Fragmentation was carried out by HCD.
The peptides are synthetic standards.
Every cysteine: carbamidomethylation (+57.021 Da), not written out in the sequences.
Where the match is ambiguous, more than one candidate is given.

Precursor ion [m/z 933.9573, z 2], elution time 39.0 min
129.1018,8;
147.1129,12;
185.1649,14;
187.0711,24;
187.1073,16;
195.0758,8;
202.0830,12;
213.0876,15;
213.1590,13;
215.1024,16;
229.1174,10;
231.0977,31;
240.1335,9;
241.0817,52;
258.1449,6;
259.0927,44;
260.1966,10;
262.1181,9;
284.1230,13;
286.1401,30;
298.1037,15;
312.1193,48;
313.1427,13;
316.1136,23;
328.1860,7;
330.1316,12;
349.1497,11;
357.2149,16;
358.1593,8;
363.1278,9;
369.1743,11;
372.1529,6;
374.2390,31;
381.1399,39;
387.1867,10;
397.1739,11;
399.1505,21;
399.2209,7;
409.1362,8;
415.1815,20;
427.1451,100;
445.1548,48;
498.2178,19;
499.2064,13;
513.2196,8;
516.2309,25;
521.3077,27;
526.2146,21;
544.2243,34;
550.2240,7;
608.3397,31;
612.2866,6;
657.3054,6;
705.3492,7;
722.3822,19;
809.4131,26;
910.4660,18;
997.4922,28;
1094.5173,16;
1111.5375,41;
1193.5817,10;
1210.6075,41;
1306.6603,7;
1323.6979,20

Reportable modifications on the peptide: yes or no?
Negative.

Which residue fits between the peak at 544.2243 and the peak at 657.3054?
They sit 113.0811 apart, and that matches leucine or isoleucine (L/I) (residue mass 113.0841).

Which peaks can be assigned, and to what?
129.1018 = y_1-H2O, 147.1129 = y_1, 185.1649 = int(VI-CO), 187.0711 = int(AD), 187.1073 = int(DV-CO), 202.0830 = int(NS), 213.1590 = int(VI), 215.1024 = int(DV), 231.0977 = a_2, 241.0817 = b_2-H2O, 259.0927 = b_2, 260.1966 = y_2, 262.1181 = int(FN), 286.1401 = int(ADV), 298.1037 = int(EAD-H2O), 312.1193 = b_3-H2O, 316.1136 = int(EAD), 328.1860 = int(DVI), 330.1316 = b_3, 349.1497 = int(NSF), 357.2149 = y_3-NH3, 374.2390 = y_3, 399.2209 = int(ADVI), 415.1815 = int(EADV), 427.1451 = b_4-H2O, 445.1548 = b_4, 516.2309 = a_5, 521.3077 = y_4, 526.2146 = b_5-H2O, 544.2243 = b_5, 608.3397 = y_5, 657.3054 = b_6, 705.3492 = y_6-NH3, 722.3822 = y_6, 809.4131 = y_7, 910.4660 = y_8, 997.4922 = y_9, 1094.5173 = y_10-NH3, 1111.5375 = y_10, 1193.5817 = y_11-NH3, 1210.6075 = y_11, 1306.6603 = y_12-NH3, 1323.6979 = y_12

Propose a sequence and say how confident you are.
EEADVIVNSTSNSFNLK
How sure: 99%